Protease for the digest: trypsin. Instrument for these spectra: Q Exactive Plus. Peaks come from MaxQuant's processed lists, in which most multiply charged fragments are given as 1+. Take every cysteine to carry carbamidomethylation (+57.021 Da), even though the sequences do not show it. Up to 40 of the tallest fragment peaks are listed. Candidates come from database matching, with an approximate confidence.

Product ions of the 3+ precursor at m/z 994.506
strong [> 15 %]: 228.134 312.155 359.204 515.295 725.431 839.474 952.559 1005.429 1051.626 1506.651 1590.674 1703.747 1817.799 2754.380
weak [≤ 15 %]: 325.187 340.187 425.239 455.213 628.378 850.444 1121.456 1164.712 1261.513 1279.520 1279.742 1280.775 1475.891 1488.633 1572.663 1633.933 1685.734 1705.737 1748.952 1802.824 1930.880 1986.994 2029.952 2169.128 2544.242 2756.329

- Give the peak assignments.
  725.43 y7
839.47 y8
952.56 y9
1051.63 y10
359.20 y3
1817.80 b17
2754.38 y26
312.16 int. PVD
1506.65 b14
515.30 y5
228.13 b2
1164.71 y11
2169.13 y21
455.21 int. PIED
1633.93 y16
1279.74 y12
1488.63 b14-H2O
2029.95 b19
1930.88 b18
1685.73 b16-NH3
628.38 y6
2544.24 y24
325.19 b3
340.19 int. PIE
1748.95 y17
425.24 int. PVDI

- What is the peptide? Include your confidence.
  INPIEDMPHDAN(deam)GTPVDIVLNPLGVPSR
Conf.: 95%

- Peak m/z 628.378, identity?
  m/z 628.378 corresponds to y6, i.e. the last 6 residues (LGVPSR), charge 1+.

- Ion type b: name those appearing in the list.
  b2, b3, b14, b17, b18 and b19.

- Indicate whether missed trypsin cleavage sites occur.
  No site was missed.